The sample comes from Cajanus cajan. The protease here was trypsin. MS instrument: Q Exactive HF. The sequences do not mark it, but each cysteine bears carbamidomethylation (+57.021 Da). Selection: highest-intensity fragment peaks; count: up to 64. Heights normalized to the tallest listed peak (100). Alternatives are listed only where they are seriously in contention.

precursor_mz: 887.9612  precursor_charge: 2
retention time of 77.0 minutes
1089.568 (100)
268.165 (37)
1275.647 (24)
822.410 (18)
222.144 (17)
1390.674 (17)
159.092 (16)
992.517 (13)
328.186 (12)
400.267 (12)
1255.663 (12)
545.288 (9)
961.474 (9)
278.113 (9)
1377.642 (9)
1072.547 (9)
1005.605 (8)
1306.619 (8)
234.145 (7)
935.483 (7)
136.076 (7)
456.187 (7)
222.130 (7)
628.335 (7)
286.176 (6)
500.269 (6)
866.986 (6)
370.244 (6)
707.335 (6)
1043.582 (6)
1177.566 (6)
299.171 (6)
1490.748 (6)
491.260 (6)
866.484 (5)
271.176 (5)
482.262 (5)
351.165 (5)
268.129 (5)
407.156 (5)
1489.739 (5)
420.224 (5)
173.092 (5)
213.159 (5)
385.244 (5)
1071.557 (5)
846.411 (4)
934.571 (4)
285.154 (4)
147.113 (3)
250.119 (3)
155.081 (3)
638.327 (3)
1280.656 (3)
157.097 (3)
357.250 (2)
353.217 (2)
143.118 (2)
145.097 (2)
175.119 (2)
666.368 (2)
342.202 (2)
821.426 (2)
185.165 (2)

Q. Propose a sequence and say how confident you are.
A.
* ATIVDWPGLGYSDRPK	very strong, 99%

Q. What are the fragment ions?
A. 136.076 (imm(Y)), 145.097 (a2), 147.113 (y1), 155.081 (b2-H2O), 159.092 (imm(W)), 173.092 (b2), 185.165 (IV-CO internal), 213.159 (IV internal), 268.165 (b3-H2O), 286.176 (b3), 328.186 (IVD internal), 357.250 (a4), 385.244 (b4), 400.267 (y3), 456.187 (DWPG internal), 482.262 (b5-H2O), 500.269 (b5), 545.288 (y10++), 638.327 (y11++), 822.410 (y7), 992.517 (y9), 1071.557 (y10-H2O), 1072.547 (y10-NH3), 1089.568 (y10), 1275.647 (y11), 1390.674 (y12), 1489.739 (y13), 1490.748 (y13 M+1)
Further peaks fit a co-eluting peptide: VGAGLAENQNLSEAWSK, charge 2, m/z 887.44; its peaks: 157.097 (b2), 234.145 (y2), 285.154 (b4), 420.224 (y3), 491.260 (y4), 707.335 (y6)